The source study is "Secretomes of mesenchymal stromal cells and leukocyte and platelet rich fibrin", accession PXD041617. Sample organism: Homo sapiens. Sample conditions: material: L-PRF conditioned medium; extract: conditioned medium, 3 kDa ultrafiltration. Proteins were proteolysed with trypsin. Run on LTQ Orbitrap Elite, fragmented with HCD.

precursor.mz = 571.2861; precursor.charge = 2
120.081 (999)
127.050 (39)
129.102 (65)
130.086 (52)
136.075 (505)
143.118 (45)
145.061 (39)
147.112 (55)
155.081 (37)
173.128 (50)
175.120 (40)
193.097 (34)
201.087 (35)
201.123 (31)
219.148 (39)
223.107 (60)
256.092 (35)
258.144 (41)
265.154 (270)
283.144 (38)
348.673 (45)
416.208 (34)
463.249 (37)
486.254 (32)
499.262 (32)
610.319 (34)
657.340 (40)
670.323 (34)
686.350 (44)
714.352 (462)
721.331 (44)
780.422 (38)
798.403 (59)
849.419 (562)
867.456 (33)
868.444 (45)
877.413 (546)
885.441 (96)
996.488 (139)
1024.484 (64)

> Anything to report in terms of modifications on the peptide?
No.

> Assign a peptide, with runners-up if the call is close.
VRGGEGTGYFV
Conf.: high

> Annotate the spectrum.
120.081 is Imm-F, 849.419 is a9, 877.413 is b9, 136.075 is Imm-Y, 714.352 is b8, 265.154 is y2, 996.488 is a10, 1024.484 is b10, 348.673 is b8-H2O++, 499.262 is b5